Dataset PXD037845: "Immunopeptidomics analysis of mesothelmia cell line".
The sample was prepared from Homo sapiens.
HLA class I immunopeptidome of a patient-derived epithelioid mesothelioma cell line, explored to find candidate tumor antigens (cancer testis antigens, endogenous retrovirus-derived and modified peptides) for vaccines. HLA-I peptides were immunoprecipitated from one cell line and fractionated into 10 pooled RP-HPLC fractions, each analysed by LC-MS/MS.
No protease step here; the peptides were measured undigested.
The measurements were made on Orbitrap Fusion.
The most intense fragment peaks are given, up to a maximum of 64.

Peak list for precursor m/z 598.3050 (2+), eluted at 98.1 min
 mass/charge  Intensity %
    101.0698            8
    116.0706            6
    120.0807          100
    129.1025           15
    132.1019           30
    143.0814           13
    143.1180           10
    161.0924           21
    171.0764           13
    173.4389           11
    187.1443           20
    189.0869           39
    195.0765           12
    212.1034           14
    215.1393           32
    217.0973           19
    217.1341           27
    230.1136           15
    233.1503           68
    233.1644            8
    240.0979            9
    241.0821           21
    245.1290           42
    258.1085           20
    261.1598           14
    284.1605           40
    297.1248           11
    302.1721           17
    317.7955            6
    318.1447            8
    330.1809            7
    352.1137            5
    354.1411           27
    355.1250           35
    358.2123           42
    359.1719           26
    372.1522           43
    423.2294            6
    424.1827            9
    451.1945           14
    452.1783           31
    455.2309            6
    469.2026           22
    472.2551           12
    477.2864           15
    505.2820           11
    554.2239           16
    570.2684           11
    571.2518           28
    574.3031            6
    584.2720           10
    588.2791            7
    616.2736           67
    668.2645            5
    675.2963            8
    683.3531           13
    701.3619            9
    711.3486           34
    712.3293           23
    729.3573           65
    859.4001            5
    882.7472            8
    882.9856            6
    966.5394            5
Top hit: QENPFLFSTI
ID confidence: confident, 99%
Modifications: none; Chemical formula: C56H82N12O17; Error: +2.8 ppm; Share of listed intensity explained: 74%; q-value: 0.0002; Protein match: THAP domain-containing protein 5 (THAP5, Q7Z6K1); Protein's organism: Homo sapiens; Order not fixed by the main ion series: Q1-E2, F7-S8
Peak labels:
- 101.0698: a1
- 120.0807: imm. F
- 132.1019: y1
- 161.0924: int ST-28
- 171.0764: int ST-18
- 189.0869: int ST
- 212.1034: int NP
- 215.1393: y2-18
- 217.1341: int PF-28
- 230.1136: a2
- 233.1503: y2
- 233.1644: int FL-28
- 240.0979: b2-18
- 241.0821: b2-17
- 245.1290: int PF
- 258.1085: b2
- 261.1598: int FL
- 302.1721: y3-18
- 354.1411: b3-18
- 355.1250: b3-17
- 358.2123: int PFL
- 359.1719: int NPF
- 372.1522: b3
- 451.1945: b4-18
- 452.1783: b4-17
- 469.2026: b4
- 472.2551: int NPFL
- 505.2820: int PFLF
- 588.2791: a5
- 616.2736: b5
- 701.3619: a6
- 711.3486: b6-18
- 712.3293: b6-17
- 729.3573: b6
- 859.4001: b7-17